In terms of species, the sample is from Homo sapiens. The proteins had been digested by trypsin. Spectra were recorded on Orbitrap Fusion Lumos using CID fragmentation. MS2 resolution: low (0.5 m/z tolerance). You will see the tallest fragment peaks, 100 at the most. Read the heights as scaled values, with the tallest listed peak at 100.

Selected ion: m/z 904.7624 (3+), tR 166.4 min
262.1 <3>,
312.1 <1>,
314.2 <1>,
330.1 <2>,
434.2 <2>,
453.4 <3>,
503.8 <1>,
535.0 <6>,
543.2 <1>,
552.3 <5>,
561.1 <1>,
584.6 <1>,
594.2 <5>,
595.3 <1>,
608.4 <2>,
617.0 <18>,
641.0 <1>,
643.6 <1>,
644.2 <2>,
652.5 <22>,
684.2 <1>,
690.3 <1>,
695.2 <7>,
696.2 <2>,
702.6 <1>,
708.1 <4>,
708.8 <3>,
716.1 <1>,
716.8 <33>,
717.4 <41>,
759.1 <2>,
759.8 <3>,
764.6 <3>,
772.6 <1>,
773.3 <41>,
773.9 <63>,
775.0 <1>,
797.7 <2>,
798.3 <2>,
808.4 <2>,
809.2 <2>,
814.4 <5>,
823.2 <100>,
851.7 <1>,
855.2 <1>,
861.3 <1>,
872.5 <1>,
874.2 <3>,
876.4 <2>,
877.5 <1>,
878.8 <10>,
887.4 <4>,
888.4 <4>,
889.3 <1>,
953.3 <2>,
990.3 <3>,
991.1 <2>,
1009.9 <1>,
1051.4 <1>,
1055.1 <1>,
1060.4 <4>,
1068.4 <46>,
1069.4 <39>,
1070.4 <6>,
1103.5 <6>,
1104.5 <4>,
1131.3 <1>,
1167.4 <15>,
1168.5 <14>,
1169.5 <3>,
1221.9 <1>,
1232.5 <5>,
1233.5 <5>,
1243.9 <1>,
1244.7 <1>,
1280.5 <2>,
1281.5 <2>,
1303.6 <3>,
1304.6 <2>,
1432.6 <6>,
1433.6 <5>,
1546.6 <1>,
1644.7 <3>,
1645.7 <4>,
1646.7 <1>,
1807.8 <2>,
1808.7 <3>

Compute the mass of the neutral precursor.
It is 2711.265 Da, since (m/z − 1.00728) × 3 gives that value.

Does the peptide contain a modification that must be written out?
Yes. Modification entry: a TMT 6/10/11-plex tag on the N-terminus and carbamidomethylation on C18.

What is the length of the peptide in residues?
Residues: 22.

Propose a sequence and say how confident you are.
(tmt)-MAEEGENLEAEIVYPITC(cam)GDSR
Est. probability: 99%

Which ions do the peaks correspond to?
262.1 -> y(2), 453.4 -> y(8)²⁺, 594.2 -> y(5), 595.3 -> y(5) M+1, 617.0 -> b(9)²⁺, 652.5 -> b(10)²⁺, 695.2 -> y(6), 716.8 -> b(11)²⁺, 773.3 -> b(12)²⁺, 808.4 -> y(7), 823.2 -> b(13)²⁺, 887.4 -> y(8)-H2O, 888.4 -> y(8)-NH3, 889.3 -> y(8)-NH3 M+1, 990.3 -> b(7), 991.1 -> b(7) M+1, 1060.4 -> b(17)²⁺, 1068.4 -> y(9), 1069.4 -> y(9) M+1, 1103.5 -> b(8), 1104.5 -> b(8) M+1, 1167.4 -> y(10), 1232.5 -> b(9), 1233.5 -> b(9) M+1, 1280.5 -> y(11), 1303.6 -> b(10), 1304.6 -> b(10) M+1, 1432.6 -> b(11), 1433.6 -> b(11) M+1, 1644.7 -> b(13), 1807.8 -> b(14)

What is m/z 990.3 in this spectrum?
The ion b(7) accounts for m/z 990.3: the first 7 residues (MAEEGEN), charge 1+.

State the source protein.
Glucocorticoid modulatory element-binding protein 2 (GMEB2, Q9UKD1), residues 79 to 100.